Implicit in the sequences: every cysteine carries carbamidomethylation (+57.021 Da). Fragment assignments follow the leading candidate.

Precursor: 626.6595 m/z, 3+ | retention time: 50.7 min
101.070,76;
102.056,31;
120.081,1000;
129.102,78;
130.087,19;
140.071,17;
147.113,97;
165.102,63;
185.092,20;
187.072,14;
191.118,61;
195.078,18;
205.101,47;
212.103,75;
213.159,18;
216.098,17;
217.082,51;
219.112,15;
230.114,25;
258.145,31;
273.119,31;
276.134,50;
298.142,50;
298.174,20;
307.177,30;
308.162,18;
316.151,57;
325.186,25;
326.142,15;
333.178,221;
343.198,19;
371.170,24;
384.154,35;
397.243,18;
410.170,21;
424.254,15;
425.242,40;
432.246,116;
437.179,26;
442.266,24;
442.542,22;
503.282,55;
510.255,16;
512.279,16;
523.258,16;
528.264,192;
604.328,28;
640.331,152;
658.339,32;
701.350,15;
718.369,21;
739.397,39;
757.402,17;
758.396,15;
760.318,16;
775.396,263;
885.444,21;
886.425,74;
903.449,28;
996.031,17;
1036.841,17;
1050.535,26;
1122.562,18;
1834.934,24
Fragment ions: 147.113 [y1 +K], 333.178 [y3 +GE], 432.246 [y4 +V], 503.282 [y5 +A], 604.328 [y6 +T], 718.369 [y7 +N], 775.396 [y8 +G], 903.449 [y9 +Q], 1050.535 [y10 +F], 230.114 [b2 +QT], 343.198 [b3 +I], 442.266 [b4 +V], 658.339 [b6 +SE], 757.402 [b7 +V], 129.102 [y1-H2O], 130.087 [y1-NH3], 258.145 [y2-H2O], 316.151 [y3-NH3], 701.350 [y7-NH3], 885.444 [y9-H2O], 886.425 [y9-NH3], 212.103 [b2-H2O], 325.186 [b3-H2O], 424.254 [b4-H2O], 425.242 [b4-NH3], 512.279 [b5-NH3], 640.331 [b6-H2O], 739.397 [b7-H2O], 101.070 [a1], 187.072 [GE internal], 191.118 [AF-CO internal], 213.159 [IV internal], 216.098 [NT internal], 217.082 [SE internal], 219.112 [AF internal], 273.119 [GNT internal], 276.134 [FQ internal], 102.056 [immonium E], 120.081 [immonium F]
Shortlist:
  QTIVSEVAFQGNTAVGEK	firm
Mods: none | Precursor mass error: +1.9 ppm | Backbone bonds with an ion: 14 of 17 | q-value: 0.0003 | Protein: Outer membrane protein assembly factor BamA (HMPREF9195_01345, A0AA87NRY2) | Neutral mass: 1876.957 Da | Stretches of unproven order: Q1-T2, S5-E6, G16-E17

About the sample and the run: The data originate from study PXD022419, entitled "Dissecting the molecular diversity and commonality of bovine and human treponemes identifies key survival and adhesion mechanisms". Sample conditions: material: cell pellet. Digestion enzyme: trypsin. Data acquired on Q Exactive.